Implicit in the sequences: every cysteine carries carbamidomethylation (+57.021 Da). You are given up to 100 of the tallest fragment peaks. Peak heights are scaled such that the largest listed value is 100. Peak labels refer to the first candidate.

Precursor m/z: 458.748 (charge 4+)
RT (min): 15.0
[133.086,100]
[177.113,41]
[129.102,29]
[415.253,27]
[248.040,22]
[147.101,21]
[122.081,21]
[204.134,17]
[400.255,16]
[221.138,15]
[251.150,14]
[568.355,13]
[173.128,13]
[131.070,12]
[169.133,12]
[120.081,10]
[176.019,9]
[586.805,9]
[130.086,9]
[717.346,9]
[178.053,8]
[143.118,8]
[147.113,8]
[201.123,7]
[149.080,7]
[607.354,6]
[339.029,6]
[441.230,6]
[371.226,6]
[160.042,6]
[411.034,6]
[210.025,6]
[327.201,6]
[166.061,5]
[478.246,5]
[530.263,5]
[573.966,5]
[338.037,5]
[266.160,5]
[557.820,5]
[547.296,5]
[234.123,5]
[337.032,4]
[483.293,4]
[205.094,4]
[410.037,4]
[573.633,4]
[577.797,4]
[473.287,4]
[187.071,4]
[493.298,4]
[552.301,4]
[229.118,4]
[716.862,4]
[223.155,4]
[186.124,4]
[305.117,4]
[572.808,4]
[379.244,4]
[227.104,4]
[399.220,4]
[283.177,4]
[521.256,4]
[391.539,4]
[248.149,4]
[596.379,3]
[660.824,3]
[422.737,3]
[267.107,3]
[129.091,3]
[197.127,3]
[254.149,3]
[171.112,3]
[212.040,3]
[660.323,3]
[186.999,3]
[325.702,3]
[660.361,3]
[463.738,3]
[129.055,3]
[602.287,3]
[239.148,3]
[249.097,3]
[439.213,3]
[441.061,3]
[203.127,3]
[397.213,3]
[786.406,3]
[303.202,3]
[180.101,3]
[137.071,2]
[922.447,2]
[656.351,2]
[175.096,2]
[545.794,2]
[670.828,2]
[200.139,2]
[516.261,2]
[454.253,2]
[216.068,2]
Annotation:
y1-H2O 129.102
y1-NH3 130.086
y1 147.113
y2-H2O 186.124
y2 204.134
a2 223.155
b2 251.150
y3 303.202
b3 379.244
b10+++ 391.539
y7++ 399.220
y4 400.255
y8++ 463.738
b12+++ 478.246
y5-CH4SO 483.293
y9++ 521.256
y5-NH3 530.263
y10-CH4SO++ 545.794
y15+++ 573.633
y15+++ isotope 573.966
y10++ 577.797
b10++ 586.805
y6-CH4SO 596.379
y12++ 670.828
b12++ 716.862
Proposed peptide: LHKIGELDEHLM[Oxidation]PVGK (secure, 99%)
Mods: oxidation on M12 | Calculated monoisotopic mass: 1830.9662 Da | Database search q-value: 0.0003 | Source protein: Endoribonuclease Dicer (Dicer1, Q8R418) | Residues: 702-717 | Species: Mus musculus

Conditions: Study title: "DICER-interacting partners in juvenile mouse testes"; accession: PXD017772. Sample organism: Mus musculus. The study asks which proteins interact with the endonuclease DICER in male germ cells, as part of work on DICER's role in processing pericentric major satellite repeat transcripts during spermatogenesis. DICER was immunoprecipitated from juvenile mouse testis lysate in two replicates and compared with a rabbit IgG control immunoprecipitation. Sample conditions: material: testis lysate; time: 17-18 days postpartum; treatment: anti-DICER immunoprecipitation; extract: immunoprecipitate, on-bead trypsin digest. For digestion, trypsin was used. These are HCD spectra acquired on Q Exactive HF-X.